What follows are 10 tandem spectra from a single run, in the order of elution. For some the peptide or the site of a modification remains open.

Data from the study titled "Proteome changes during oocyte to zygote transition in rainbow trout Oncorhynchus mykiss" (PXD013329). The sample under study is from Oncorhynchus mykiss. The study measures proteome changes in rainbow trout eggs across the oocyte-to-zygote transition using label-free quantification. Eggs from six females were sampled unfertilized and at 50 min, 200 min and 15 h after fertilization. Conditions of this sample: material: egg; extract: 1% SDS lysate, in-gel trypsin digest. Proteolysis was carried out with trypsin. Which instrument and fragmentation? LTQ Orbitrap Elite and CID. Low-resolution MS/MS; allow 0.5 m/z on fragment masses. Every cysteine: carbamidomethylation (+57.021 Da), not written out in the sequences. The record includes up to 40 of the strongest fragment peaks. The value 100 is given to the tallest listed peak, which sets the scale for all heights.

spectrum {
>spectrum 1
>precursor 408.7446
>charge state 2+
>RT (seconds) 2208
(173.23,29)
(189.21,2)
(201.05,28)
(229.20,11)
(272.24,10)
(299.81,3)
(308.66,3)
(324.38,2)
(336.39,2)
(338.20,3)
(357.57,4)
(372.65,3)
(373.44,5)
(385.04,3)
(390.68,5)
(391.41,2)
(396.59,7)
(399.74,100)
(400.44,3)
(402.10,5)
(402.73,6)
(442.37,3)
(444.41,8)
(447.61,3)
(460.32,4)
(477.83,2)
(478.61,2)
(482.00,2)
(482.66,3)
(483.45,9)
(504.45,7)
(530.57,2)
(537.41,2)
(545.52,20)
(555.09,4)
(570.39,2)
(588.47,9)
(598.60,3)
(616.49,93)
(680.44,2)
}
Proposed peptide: SLATSKPL
Estimated confidence: very high, 99%
Formula: C36H65N9O12; Order not shown by the fragments: S1-L2, P7-L8
Matched peaks: a2 = 173.23, b2 = 201.05, y2 = 229.20, b3 = 272.24, b4 = 373.44, precursor-18^2 = 399.74, b5-18 = 442.37, y4 = 444.41, b5 = 460.32, y5 = 545.52, b6 = 588.47, y6-18 = 598.60, y6 = 616.49

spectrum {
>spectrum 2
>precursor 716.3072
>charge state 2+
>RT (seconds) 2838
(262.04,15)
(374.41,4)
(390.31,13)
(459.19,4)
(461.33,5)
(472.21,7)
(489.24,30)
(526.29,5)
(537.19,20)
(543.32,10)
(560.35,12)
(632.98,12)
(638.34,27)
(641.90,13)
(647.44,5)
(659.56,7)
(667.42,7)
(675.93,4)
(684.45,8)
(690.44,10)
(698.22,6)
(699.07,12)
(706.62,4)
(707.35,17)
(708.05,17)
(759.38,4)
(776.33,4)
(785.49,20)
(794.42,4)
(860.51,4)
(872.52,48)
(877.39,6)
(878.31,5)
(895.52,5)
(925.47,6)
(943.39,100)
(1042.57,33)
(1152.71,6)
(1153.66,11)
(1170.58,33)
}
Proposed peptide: NM(ox)QVASFTYSHM
Estimated confidence: very high, 99%
Formula: C61H90N16O20S2; Order not shown by the fragments: S10-H11
Matched peaks: b2 = 262.04, y3 = 374.41, b3 = 390.31, a4 = 461.33, b4 = 489.24, y4 = 537.19, b5-17 = 543.32, b5 = 560.35, y5 = 638.34, b11^2 = 641.90, b6 = 647.44, y11^2 = 659.56, precursor-18^2 = 707.35, b7-18 = 776.33, y6 = 785.49, b7 = 794.42, y7 = 872.52, b8-18 = 877.39, b8 = 895.52, y8-18 = 925.47, y8 = 943.39, y9 = 1042.57, y10-18 = 1152.71, y10-17 = 1153.66, y10 = 1170.58

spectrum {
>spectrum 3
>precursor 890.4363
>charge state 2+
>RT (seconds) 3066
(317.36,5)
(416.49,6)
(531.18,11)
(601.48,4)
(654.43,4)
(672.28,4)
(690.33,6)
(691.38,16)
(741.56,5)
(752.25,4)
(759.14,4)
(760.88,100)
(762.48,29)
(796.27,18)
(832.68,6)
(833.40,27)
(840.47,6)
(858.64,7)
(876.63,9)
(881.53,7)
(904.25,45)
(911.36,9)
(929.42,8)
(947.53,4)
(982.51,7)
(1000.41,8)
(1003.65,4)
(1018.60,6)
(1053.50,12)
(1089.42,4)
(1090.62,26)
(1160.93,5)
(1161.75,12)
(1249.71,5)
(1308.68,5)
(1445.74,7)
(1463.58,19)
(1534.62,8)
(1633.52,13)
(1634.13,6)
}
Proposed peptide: STAPDFASVAAACN(deam)VAVK
Estimated confidence: very high, 98%
Formula: C76H122N20O27S; Order not shown by the fragments: S1-T2, P4-D5
Matched peaks: y3 = 317.36, y4 = 416.49, y5 = 531.18, b6-18 = 601.48, b7-18 = 672.28, b7 = 690.33, y6 = 691.38, y15^2 = 760.88, y7 = 762.48, y16^2 = 796.27, y8 = 833.40, b9 = 876.63, precursor-18^2 = 881.53, y9 = 904.25, b10-18 = 929.42, b10 = 947.53, b11-18 = 1000.41, y10 = 1003.65, b11 = 1018.60, b12 = 1089.42, y11 = 1090.62, y12 = 1161.75, b13 = 1249.71, y13 = 1308.68, b15-18 = 1445.74, b15 = 1463.58, b16 = 1534.62, b17 = 1633.52

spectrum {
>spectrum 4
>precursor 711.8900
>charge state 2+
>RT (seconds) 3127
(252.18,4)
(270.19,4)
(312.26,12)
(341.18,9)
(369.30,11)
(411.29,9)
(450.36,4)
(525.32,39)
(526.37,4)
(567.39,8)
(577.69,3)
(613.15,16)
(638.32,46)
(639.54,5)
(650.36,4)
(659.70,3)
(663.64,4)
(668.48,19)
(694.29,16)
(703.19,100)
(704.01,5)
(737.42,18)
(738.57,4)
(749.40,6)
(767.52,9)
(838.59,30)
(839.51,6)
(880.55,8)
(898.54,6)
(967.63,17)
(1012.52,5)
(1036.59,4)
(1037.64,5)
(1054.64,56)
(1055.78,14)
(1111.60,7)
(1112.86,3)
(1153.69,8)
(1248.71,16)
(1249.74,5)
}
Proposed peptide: PTAVSETVLNVHR
Estimated confidence: very high, 99%
Formula: C61H103N19O20; Order not shown by the fragments: none
Matched peaks: b3-18 = 252.18, b3 = 270.19, y2 = 312.26, a4 = 341.18, b4 = 369.30, y3 = 411.29, y4 = 525.32, y4 isotope = 526.37, b6-18 = 567.39, y11^2 = 613.15, y5 = 638.32, y12^2 = 663.64, b7-18 = 668.48, precursor-18^2 = 703.19, y6 = 737.42, y6 isotope = 738.57, b8-18 = 767.52, y7 = 838.59, y7 isotope = 839.51, b9-18 = 880.55, b9 = 898.54, y8 = 967.63, b10 = 1012.52, y9-18 = 1036.59, y9-17 = 1037.64, y9 = 1054.64, y9 isotope = 1055.78, b11 = 1111.60, y10 = 1153.69, b12 = 1248.71, b12 isotope = 1249.74

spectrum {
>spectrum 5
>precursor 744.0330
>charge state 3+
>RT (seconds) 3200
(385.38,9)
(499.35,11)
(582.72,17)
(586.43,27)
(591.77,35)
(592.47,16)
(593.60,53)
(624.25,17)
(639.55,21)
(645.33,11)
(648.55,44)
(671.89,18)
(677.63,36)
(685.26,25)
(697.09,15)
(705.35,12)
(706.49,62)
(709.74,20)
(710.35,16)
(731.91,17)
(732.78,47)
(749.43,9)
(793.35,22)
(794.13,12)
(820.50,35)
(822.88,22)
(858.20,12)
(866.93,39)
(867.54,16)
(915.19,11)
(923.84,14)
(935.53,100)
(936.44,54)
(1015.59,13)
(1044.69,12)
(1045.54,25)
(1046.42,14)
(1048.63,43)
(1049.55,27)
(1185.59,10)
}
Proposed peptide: LSCHFSQ(deam)AIHLDAYSNPLR
Estimated confidence: high, 95%
Formula: C98H148N28O30S; Order not shown by the fragments: L1-S2, H4-F5, S6-I9, P17-R19
Matched peaks: y3 = 385.38, y4 = 499.35, y5 = 586.43, b10^2 = 591.77, y10^2 = 593.60, y16^3 = 624.25, b11-18^2 = 639.55, b5 = 645.33, b11^2 = 648.55, y17^3 = 677.63, b12-18^2 = 697.09, y6 = 749.43, y14^2 = 793.35, y7 = 820.50, b14^2 = 822.88, b16^2 = 923.84, y8 = 935.53, y8 isotope = 936.44, y17^2 = 1015.59, b9 = 1045.54, b9 isotope = 1046.42, y9 = 1048.63, y9 isotope = 1049.55, y10 = 1185.59

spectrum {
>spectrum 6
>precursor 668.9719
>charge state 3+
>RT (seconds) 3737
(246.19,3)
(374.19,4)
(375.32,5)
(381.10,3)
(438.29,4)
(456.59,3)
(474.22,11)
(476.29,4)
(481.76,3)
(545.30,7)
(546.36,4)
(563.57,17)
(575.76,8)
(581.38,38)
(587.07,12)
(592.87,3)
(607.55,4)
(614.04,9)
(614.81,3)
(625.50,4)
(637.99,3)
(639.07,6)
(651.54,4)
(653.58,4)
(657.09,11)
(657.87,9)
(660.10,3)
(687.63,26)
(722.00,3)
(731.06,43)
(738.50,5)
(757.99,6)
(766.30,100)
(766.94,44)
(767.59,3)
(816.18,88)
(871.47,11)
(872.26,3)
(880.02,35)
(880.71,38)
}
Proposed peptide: N(deam)MQVASFTYSHMMSLTR
Estimated confidence: high, 85%
Runners-up: NMQ(deam)VASFTYSHMMSLTR (very low, 10%)
The site of the modification is ambiguous.
Formula: C85H133N23O27S3; Order not shown by the fragments: N1-M2, Y9-S10, S14-R17
Matched peaks for the leading candidate: b3 = 375.32, y7^2 = 438.29, b4 = 474.22, y4 = 476.29, b5 = 545.30, y9^2 = 563.57, y15^3 = 587.07, y5 = 607.55, y10^2 = 614.04, y11^2 = 687.63, y12^2 = 731.06, y6 = 738.50, y13^2 = 766.30, y14^2 = 816.18, y15^2 = 880.02

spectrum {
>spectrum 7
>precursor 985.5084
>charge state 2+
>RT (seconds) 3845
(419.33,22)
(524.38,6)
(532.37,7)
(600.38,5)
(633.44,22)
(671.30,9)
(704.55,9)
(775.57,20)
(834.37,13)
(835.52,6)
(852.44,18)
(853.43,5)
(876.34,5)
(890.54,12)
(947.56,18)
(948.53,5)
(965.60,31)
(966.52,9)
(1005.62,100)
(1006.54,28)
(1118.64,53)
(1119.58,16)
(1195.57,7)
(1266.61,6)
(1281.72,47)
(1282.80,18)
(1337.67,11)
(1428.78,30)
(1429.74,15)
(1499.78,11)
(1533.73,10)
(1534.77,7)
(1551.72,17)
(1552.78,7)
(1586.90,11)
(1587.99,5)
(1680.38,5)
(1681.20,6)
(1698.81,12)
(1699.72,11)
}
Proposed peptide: IGAAASAFYIN(deam)DAATLFPR
Estimated confidence: very high, 99%
Formula: C91H136N22O27; Order not shown by the fragments: I1-A5, P18-R19
Matched peaks: y3 = 419.33, b7-18 = 524.38, y4 = 532.37, y5 = 633.44, b8-18 = 671.30, y6 = 704.55, y7 = 775.57, b9-18 = 834.37, b9-18 isotope = 835.52, b9 = 852.44, b9 isotope = 853.43, y8 = 890.54, b10-18 = 947.56, b10-18 isotope = 948.53, b10 = 965.60, b10 isotope = 966.52, y9 = 1005.62, y9 isotope = 1006.54, y10 = 1118.64, y10 isotope = 1119.58, b12 = 1195.57, b13 = 1266.61, y11 = 1281.72, y11 isotope = 1282.80, b14 = 1337.67, y12 = 1428.78, y12 isotope = 1429.74, y13 = 1499.78, b16-18 = 1533.73, b16 = 1551.72, b16 isotope = 1552.78, y14 = 1586.90, y14 isotope = 1587.99, b17 = 1698.81, b17 isotope = 1699.72

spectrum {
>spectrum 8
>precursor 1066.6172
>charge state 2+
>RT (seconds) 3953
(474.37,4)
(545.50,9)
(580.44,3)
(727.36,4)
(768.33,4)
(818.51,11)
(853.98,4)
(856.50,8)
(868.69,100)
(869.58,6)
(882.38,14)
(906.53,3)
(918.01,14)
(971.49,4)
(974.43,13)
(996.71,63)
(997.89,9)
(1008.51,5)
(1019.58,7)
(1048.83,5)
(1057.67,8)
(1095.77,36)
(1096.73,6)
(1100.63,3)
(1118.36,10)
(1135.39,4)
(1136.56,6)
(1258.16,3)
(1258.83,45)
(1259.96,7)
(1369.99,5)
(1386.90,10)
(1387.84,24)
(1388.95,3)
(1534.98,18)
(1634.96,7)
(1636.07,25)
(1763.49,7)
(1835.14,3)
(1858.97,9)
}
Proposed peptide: ALLAGATFQ(deam)YVKPLLAAEVR
Estimated confidence: high, 85%
Formula: C100H162N24O27; Order not shown by the fragments: A1-L2, P13-L15, A17-E18, V19-R20
Matched peaks: y4 = 474.37, y5 = 545.50, b7-18 = 580.44, b8-18 = 727.36, y13^2 = 768.33, y14^2 = 818.51, y15^2 = 853.98, b9-18 = 856.50, y8 = 868.69, y8 isotope = 869.58, y16^2 = 882.38, y17^2 = 918.01, y18^2 = 974.43, y9 = 996.71, y9 isotope = 997.89, b10-18 = 1019.58, precursor-18^2 = 1057.67, y10 = 1095.77, y10 isotope = 1096.73, b11 = 1136.56, y11 = 1258.83, y11 isotope = 1259.96, y12-18 = 1369.99, y12 = 1387.84, y12 isotope = 1388.95, y13 = 1534.98, y14 = 1636.07, y17 = 1835.14, b18 = 1858.97

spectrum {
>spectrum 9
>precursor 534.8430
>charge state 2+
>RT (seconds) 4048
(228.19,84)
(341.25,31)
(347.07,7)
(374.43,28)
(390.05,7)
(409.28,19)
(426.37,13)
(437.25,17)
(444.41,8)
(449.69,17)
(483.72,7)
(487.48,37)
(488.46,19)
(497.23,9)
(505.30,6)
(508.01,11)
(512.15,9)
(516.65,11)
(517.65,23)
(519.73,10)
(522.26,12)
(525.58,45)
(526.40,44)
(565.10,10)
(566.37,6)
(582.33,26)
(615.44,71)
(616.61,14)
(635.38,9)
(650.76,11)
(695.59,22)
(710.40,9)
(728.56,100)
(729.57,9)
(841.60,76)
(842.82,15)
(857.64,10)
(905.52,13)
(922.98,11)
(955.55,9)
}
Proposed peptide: LNILQLNIK
Estimated confidence: very high, 99%
Formula: C49H89N13O13; Order not shown by the fragments: N7-K9
Matched peaks: b2 = 228.19, b3 = 341.25, y3 = 374.43, b4-17 = 437.25, y4 = 487.48, precursor-18^2 = 525.58, b5 = 582.33, y5 = 615.44, y5 isotope = 616.61, b6 = 695.59, y6 = 728.56, y6 isotope = 729.57, y7 = 841.60, b8-17 = 905.52, y8 = 955.55

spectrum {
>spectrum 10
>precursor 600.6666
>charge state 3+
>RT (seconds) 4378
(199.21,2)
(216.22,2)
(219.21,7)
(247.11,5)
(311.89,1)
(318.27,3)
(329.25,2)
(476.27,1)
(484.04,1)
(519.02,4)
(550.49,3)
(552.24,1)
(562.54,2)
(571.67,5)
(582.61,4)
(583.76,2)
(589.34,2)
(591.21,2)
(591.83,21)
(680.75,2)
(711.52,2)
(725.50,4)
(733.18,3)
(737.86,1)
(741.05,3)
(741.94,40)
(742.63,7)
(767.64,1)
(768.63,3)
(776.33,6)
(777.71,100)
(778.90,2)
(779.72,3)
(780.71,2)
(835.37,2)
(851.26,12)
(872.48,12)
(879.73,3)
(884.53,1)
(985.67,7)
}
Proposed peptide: VFAPTAVFETVLNVHR
Estimated confidence: moderate, 80%
Matched peaks: a2 = 219.21, b2 = 247.11, b3 = 318.27, y13^2 = 741.94, y14^2 = 777.71, y15^2 = 851.26